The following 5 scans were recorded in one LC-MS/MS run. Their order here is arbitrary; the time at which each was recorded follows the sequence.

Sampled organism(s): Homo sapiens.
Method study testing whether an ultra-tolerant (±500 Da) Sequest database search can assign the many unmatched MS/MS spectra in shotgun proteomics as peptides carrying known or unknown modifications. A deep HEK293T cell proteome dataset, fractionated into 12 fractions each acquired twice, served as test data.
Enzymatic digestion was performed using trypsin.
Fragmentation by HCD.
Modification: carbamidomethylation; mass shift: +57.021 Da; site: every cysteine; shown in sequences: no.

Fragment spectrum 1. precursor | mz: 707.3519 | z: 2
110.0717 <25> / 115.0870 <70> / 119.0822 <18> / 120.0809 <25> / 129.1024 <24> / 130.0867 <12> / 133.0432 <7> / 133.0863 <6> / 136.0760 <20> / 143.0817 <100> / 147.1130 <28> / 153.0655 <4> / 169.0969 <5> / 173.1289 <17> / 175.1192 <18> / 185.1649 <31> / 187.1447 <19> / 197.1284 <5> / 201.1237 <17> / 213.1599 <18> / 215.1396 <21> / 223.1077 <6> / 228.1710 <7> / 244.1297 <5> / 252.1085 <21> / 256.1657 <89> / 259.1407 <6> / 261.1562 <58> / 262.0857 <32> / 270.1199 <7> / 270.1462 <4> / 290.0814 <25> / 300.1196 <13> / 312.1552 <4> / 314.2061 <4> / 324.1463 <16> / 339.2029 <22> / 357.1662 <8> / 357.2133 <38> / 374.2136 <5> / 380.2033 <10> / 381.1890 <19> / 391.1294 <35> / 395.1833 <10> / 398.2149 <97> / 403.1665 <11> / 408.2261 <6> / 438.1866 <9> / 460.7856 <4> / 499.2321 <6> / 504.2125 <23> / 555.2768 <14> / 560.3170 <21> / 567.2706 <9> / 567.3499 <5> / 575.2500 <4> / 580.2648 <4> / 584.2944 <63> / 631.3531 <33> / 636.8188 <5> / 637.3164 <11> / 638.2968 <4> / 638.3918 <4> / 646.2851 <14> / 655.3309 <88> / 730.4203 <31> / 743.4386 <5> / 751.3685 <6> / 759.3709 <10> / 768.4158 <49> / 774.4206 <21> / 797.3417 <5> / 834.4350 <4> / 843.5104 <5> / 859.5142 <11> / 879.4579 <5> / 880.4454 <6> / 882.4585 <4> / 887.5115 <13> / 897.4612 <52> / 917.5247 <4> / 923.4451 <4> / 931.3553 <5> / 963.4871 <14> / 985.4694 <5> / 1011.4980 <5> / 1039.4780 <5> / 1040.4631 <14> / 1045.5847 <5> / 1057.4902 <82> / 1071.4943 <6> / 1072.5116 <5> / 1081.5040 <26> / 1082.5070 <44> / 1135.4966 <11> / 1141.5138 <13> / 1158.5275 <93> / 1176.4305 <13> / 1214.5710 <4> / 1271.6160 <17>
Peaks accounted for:
143.0817	b1
398.2149	y3
1158.5275	y9
256.1657	b2
655.3309	y5
1057.4902	y8
115.0870	a1
584.2944	y4
261.1562	y2
897.4612	y7
768.4158	y6
357.2133	b3
391.1294	TCE internal
262.0857	TC internal
147.1130	y1
110.0717	immonium H
290.0814	CE internal
129.1024	y1-H2O
504.2125	ITCE internal
339.2029	b3-H2O
215.1396	IT internal
252.1085	HN internal
381.1890	y3-NH3
187.1447	IT-CO internal
1271.6160	y10
324.1463	WH internal
646.2851	b5
1040.4631	y8-NH3
1141.5138	y9-NH3
130.0867	y1-NH3
403.1665	CEI internal
395.1833	AWH internal
759.3709	b6
380.2033	y3-H2O
567.2706	y4-NH3
438.1866	WHN internal
228.1710	a2
133.0432	immonium C(cam)
499.2321	b4-H2O
197.1284	IT-H2O internal
244.1297	y2-NH3
1039.4780	y8-H2O
Best hit: [+43.0058]-VITCEIAWHNK
Assignment confidence: almost certain, 99%
Runners-up: none close
Eluted at 162.6 min

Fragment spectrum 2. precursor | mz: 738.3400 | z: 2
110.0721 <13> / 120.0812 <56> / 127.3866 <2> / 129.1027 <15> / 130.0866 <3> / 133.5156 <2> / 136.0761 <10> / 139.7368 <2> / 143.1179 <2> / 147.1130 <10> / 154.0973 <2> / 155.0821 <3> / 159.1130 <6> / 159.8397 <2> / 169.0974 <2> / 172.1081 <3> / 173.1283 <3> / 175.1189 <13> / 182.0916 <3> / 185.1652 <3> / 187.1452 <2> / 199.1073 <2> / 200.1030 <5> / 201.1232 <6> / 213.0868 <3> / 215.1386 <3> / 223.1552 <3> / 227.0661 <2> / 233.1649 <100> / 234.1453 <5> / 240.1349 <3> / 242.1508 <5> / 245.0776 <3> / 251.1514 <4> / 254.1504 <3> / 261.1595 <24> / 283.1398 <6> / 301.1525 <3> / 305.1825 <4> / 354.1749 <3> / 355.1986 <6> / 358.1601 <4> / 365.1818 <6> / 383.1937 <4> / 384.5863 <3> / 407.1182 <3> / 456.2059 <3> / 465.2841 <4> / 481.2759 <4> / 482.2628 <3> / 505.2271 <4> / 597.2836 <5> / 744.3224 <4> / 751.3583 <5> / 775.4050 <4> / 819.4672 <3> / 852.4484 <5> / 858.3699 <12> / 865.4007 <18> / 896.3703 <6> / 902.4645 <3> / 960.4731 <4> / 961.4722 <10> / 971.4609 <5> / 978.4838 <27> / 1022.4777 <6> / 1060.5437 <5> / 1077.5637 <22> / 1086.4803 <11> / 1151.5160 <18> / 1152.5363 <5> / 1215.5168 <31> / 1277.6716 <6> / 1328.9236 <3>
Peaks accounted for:
233.1649	a2
120.0812	immonium F
1215.5168	y10
261.1595	b2
1151.5160	y10-CH4SO
129.1027	y1-H2O
858.3699	y7
1086.4803	y9
147.1130	y1
136.0761	immonium Y
1022.4777	y9-CH4SO
597.2836	y5
971.4609	y8
234.1453	y2
505.2271	b4
358.1601	IED internal
305.1825	y3
744.3224	y6
245.0776	ED internal
130.0866	y1-NH3
227.0661	ED-H2O internal
Best hit: FIEDLNM[+15.9949]YEASK
Assignment confidence: almost certain, 99%
Runners-up: none close
Eluted at 122.0 min

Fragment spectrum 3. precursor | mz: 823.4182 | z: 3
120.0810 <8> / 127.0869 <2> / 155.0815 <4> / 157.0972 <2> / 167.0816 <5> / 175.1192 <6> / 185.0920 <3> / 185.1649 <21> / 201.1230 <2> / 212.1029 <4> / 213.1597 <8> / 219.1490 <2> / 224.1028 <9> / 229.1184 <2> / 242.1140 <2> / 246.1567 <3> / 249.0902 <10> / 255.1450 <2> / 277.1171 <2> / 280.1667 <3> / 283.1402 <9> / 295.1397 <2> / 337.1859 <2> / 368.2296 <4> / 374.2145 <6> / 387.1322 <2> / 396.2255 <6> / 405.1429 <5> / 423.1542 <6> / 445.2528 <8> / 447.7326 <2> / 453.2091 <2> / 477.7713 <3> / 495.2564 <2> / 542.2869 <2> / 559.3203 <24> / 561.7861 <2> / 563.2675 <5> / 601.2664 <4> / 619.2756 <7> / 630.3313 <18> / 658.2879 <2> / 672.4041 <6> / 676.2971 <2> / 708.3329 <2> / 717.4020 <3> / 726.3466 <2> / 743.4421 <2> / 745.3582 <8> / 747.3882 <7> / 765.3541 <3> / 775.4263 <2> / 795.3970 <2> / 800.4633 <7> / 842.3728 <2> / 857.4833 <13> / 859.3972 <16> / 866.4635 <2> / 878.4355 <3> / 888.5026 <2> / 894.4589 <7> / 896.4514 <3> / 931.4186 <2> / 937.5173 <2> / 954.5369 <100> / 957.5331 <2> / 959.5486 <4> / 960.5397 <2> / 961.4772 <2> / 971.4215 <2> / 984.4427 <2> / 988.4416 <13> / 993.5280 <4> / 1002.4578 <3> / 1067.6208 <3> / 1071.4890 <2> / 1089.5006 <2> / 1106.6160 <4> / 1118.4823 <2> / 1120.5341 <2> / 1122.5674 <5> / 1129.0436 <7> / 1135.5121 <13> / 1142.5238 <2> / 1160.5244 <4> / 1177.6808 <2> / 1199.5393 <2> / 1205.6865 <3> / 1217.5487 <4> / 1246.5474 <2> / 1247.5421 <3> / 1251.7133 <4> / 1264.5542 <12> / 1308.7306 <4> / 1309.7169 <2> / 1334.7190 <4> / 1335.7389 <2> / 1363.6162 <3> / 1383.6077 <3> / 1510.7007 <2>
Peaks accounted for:
954.5369	y10
559.3203	y5
857.4833	y9
249.0902	b2
283.1402	PGGA internal
224.1028	GPS-H2O internal
619.2756	b6
800.4633	y8
175.1192	y1
396.2255	PGGAL internal
423.1542	b4
672.4041	y6
405.1429	b4-H2O
1251.7133	y13
1308.7306	y14
155.0815	GP internal
1217.5487	b14
1160.5244	b13
601.2664	b6-H2O
212.1029	GPG internal
477.7713	y10++
185.0920	b2-CH4SO
1067.6208	y11
280.1667	y5++
1002.4578	b11
242.1140	GPS internal
743.4421	y7
157.0972	VG internal
1142.5238	b13-H2O
658.2879	b7-H2O
931.4186	b10
127.0869	GP-CO internal
676.2971	b7
937.5173	y10-NH3
1199.5393	b14-H2O
984.4427	b11-H2O
201.1230	SL internal
Best hit: M[+15.9949]TSSPVGPGTASAGPSLPGGALPTSVR
Assignment confidence: almost certain, 99%
Runners-up: none close
Eluted at 146.3 min

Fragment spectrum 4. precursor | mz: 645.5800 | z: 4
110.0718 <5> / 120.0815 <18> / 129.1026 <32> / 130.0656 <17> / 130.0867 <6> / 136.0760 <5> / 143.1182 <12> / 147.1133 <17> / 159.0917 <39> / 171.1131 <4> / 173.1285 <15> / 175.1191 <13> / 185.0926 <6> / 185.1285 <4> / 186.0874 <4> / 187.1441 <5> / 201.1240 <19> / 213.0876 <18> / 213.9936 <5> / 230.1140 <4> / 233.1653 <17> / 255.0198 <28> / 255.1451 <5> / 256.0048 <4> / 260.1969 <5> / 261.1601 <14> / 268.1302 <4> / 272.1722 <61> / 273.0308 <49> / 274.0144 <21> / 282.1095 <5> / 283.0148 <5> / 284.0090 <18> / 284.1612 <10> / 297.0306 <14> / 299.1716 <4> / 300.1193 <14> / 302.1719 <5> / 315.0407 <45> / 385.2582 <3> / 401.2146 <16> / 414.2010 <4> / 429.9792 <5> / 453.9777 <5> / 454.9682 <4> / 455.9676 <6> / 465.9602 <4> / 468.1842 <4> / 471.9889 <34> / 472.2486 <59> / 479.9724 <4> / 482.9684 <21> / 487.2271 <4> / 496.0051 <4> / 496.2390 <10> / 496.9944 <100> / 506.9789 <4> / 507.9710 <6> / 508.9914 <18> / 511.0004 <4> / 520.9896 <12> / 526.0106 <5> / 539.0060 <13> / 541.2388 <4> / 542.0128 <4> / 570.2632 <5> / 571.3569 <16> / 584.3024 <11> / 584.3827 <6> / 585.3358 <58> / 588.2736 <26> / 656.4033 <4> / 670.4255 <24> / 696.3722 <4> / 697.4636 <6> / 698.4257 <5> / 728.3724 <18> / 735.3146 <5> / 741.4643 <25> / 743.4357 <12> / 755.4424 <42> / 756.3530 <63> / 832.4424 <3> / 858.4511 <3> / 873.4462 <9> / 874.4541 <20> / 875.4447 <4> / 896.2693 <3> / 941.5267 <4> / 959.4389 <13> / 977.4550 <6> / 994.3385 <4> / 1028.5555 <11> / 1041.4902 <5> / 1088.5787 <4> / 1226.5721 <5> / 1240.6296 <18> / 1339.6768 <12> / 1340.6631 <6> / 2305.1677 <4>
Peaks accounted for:
756.3530	b7
272.1722	y2
472.2486	y4
585.3358	y5
755.4424	y7
159.0917	immonium W
588.2736	b5
728.3724	a7
1240.6296	y11
401.2146	y3
300.1193	PDS internal
175.1191	y1
1339.6768	b13
584.3024	PSTQGL internal
1028.5555	y9
284.1612	y5-H2O++
1226.5721	b12
698.4257	y6
255.1451	y2-NH3
570.2632	b5-H2O
1041.4902	b10
282.1095	PDS-H2O internal
487.2271	b4
941.5267	y8
299.1716	QGL internal
414.2010	PSTQ internal
Best hit: RESNTPAPSTQGLPDSWGIIAEPR
Assignment confidence: almost certain, 99%
Runners-up: none close
Eluted at 181.7 min

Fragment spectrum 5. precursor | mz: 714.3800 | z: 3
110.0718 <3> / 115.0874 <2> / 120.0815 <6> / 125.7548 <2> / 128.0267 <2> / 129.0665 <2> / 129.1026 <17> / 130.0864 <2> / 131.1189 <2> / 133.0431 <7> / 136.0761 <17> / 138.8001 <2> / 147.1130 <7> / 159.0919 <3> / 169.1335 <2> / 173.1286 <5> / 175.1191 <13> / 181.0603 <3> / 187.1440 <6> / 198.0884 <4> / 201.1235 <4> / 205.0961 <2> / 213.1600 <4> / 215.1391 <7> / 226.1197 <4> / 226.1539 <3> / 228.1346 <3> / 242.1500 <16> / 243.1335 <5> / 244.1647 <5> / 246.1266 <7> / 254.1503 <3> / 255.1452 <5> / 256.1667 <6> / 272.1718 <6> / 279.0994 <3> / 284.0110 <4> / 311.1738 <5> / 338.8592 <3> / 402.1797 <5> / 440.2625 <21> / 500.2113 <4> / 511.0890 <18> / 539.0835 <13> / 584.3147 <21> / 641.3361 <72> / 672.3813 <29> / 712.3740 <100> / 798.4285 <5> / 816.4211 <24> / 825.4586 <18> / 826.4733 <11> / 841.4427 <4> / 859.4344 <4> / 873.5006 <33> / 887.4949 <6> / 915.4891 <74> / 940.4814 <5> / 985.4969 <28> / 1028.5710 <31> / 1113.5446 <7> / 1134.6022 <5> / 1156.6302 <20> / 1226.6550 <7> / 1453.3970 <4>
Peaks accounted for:
712.3740	y8
915.4891	b9
641.3361	y7
1028.5710	b10
985.4969	y10
816.4211	b8
440.2625	y4
584.3147	y6
1156.6302	b11
825.4586	y9
242.1500	LQ internal
175.1191	y1
133.0431	immonium C(cam)
1113.5446	y11
272.1718	y2
887.4949	a9
255.1452	y2-NH3
402.1797	LQC internal
173.1286	a2
201.1235	b2
213.1600	VL internal
129.0665	AG internal
Best hit: TVTRGETAVLQCIAGGSPAPR
Assignment confidence: almost certain, 99%
Runners-up: none close
Eluted at 139.3 min